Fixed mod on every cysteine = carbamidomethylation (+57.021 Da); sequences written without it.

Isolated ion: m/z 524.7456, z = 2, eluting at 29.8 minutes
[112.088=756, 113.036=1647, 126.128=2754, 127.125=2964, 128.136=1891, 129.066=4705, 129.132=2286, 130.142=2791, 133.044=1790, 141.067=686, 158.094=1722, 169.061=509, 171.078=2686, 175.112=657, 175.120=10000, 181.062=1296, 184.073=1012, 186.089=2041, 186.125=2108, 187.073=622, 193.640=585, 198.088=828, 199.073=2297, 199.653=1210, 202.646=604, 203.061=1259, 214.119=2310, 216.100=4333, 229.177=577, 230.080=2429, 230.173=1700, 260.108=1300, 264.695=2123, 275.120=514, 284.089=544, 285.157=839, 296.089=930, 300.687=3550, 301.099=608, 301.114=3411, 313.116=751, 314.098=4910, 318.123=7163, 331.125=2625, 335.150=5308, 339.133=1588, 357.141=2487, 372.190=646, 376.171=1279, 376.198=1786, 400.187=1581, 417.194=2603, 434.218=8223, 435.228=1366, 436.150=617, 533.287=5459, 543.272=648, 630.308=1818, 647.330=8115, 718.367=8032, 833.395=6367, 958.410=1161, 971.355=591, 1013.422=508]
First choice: TNDANVVCR (0.99)
PTMs: only the fixed ones
Formula: C40H69N15O16S
Mass error: -0.1 ppm
Taxon: Homo sapiens
Order not shown by the fragments: T1-N2
Fragment ions: 112.09 = immonium R-17 | 133.04 = immonium C(cam) | 158.09 = y1-17 | 175.12 = y1 | 186.09 = AN internal | 186.13 = NV-28 internal | 187.07 = DA internal | 198.09 = b2-18 | 199.07 = b2-17 | 214.12 = NV internal | 216.10 = b2 | 230.08 = ND internal | 260.11 = VC internal | 285.16 = ANV internal | 301.11 = NDA internal | 313.12 = b3-18 | 314.10 = b3-17 | 318.12 = y2-17 | 331.13 = b3 | 335.15 = y2 | 434.22 = y3 | 533.29 = y4 | 630.31 = y5-17 | 647.33 = y5 | 718.37 = y6 | 833.40 = y7

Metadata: The sample is from Homo sapiens. The sample: material: induced sputum supernatant. The fragments were produced by HCD.